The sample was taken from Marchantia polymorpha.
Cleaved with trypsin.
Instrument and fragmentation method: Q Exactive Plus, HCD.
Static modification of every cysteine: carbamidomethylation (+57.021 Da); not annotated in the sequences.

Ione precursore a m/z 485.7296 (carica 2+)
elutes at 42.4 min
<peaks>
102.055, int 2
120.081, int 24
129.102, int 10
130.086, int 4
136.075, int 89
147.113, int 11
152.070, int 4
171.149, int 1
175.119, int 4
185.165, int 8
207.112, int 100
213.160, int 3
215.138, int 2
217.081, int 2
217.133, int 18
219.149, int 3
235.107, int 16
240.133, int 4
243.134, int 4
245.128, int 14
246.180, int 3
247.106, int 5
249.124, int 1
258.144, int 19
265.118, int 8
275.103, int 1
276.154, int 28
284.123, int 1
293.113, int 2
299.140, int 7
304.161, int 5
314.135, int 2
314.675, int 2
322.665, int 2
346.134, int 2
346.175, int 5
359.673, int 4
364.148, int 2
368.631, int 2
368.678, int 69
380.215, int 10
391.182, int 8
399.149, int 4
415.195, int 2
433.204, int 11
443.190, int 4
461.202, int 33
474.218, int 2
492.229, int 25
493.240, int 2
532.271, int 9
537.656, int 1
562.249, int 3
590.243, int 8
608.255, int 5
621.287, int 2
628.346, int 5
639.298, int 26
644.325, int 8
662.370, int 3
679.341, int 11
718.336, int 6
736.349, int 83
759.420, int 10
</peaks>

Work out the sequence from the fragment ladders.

The precursor is at m/z 485.7296, its charge is 2+, and its neutral mass is 969.445 Da.

y ions read from the C-terminal end; the starting point is water plus a proton (19.018):
y1 147.113: +128.095 = K
y2 276.154: +129.041 = E
y3 391.182: +115.028 = D
y4 492.229: +101.047 = T
y5 639.298: +147.069 = F
y6 736.349: +97.051 = P
From: last y ion; to: whole peptide (MH+); difference: 234.10 = a gap consistent with A + Y, or F + S, or H + P

Partial sequence: [gap 234.10]PFTDEK.

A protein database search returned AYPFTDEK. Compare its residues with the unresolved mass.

AY weighs 234.100, for the gap of 234.10.
Calculated mass 969.444 Da; observed 969.445 Da.

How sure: secure, 99%
Assignments:
102.06  Imm-E
120.08  Imm-F
129.10  y1-H2O
130.09  y1-NH3
136.08  Imm-Y
147.11  y1
207.11  a2
217.08  TD internal
217.13  PF-CO internal
235.11  b2
245.13  PF internal
249.12  FT internal
258.14  y2-H2O
276.15  y2
304.16  a3
346.18  PFT internal
359.67  y6-H2O^2+
364.15  FTD internal
368.68  y6^2+
391.18  y3
461.20  PFTD internal
474.22  y4-H2O
492.23  y4
590.24  PFTDE internal
621.29  y5-H2O
639.30  y5
718.34  y6-H2O
736.35  y6